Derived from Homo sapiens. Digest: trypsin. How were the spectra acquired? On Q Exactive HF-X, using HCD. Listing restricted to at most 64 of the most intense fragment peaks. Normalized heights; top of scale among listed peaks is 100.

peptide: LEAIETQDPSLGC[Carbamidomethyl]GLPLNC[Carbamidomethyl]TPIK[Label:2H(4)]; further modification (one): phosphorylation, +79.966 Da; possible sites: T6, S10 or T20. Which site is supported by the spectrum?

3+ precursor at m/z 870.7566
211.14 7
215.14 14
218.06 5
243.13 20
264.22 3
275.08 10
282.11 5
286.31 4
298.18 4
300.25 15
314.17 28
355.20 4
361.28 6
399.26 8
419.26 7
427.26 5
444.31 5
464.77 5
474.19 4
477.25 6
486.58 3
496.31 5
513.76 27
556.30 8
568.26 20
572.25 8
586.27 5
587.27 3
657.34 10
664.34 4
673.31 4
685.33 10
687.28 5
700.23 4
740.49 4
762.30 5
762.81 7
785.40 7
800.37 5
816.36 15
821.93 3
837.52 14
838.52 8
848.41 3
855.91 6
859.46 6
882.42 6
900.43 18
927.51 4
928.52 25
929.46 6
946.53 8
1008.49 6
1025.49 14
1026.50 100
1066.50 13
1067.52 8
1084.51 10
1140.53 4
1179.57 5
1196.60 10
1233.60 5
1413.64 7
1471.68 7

The modification must be on T20, not on S10, to fit y8++ at 513.76, y6 at 816.36 and y8 at 1026.50. The ions y8++ at 513.76, b8 at 900.43 and y8 at 1026.50 fit T20 and not T6. The modification is assigned to T20: LEAIETQDPSLGC[Carbamidomethyl]GLPLNC[Carbamidomethyl]T[Phospho]PIK[Label:2H(4)].

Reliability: 0.99
Labelled peaks:
211.14 int LP
215.14 a2
218.06 int GC[Carbamidomethyl]
243.13 b2
264.22 y2
275.08 int NC[Carbamidomethyl]
298.18 int PSL
314.17 b3
355.20 int PSLG
361.28 y3
399.26 a4
427.26 b4
444.31 y4-H3PO4
464.77 y8-H3PO4++
513.76 y8++
556.30 b5
572.25 int PSLGC[Carbamidomethyl]G
657.34 b6
785.40 b7
816.36 y6
855.91 y15++
882.42 b8-H2O
900.43 b8
928.52 y8-H3PO4
929.46 y7
1008.49 y8-H2O
1026.50 y8
1066.50 b10-H2O
1084.51 b10
1140.53 y20-NH3++
1179.57 b11-H2O
1196.60 y10
1413.64 y12
1471.68 b14